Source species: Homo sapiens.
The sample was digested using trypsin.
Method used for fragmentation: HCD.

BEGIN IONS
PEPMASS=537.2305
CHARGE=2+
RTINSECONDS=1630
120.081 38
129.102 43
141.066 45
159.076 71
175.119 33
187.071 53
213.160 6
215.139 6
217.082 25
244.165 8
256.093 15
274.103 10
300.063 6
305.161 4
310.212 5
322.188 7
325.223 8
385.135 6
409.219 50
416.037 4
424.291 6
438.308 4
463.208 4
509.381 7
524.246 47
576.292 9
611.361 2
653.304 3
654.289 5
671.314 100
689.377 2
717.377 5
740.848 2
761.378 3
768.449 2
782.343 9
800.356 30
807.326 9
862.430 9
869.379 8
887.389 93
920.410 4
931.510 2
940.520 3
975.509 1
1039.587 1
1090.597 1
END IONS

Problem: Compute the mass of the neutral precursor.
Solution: 1072.446 Da [(m/z − 1.00728) × 2].

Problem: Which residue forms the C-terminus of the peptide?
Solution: Arginine (R)

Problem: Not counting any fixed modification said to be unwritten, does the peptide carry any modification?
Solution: No modifications to list.

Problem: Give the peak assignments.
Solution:
* 175.119 = y1
* 322.188 = y2
* 409.219 = y3
* 524.246 = y4
* 671.314 = y5
* 800.356 = y6
* 887.389 = y7
* 187.071 = b2
* 274.103 = b3
* 305.161 = y2-NH3
* 653.304 = y5-H2O
* 654.289 = y5-NH3
* 782.343 = y6-H2O
* 869.379 = y7-H2O
* 256.093 = b3-H2O
* 385.135 = b4-H2O
* 159.076 = a2
* 217.082 = int. ES
* 120.081 = imm(F)

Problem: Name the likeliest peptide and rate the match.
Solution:
- GESEFDSFR, high, 99%